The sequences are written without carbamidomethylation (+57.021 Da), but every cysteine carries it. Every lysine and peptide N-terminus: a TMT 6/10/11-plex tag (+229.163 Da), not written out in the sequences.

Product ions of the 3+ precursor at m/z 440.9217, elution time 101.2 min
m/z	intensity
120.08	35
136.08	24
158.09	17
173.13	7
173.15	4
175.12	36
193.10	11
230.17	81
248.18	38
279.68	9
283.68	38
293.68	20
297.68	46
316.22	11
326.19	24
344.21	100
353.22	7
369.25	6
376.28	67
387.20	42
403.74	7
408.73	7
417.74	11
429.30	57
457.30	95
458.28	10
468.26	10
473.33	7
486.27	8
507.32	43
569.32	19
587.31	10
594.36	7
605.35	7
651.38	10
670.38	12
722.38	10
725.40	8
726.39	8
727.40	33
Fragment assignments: 376.28 [y1 +K], 507.32 [y2 +M], 670.38 [y3 +Y], 727.40 [y4 +G], 344.21 [b1 +N], 457.30 [b2 +I], 594.36 [b3 +H], 297.68 [b3++], 651.38 [b4 +G], 326.19 [b4++], 316.22 [a1], 429.30 [a2], 136.08 [Y immonium], 230.17 [whole tag]
Match: NIHGYMK 99%
Mods: only the fixed ones
Theoretical neutral mass: 1319.7426 Da
Error: +0.5 ppm
Protein's organism: Homo sapiens
Order taken from the database: none

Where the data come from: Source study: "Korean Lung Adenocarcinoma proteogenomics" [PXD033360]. The origin of the sample is Homo sapiens. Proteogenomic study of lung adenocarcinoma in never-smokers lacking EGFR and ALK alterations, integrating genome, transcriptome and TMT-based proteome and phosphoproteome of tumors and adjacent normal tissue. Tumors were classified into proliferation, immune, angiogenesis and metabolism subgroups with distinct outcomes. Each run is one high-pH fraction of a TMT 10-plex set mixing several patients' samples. Sample details: material: lung tissue; clinical group: never-smoker lung adenocarcinoma without EGFR or ALK alteration; extract: tryptic peptides, high-pH reversed-phase fraction, global proteome; fraction: 15. The proteins were cleaved with trypsin. Run on Q Exactive, fragmented with HCD.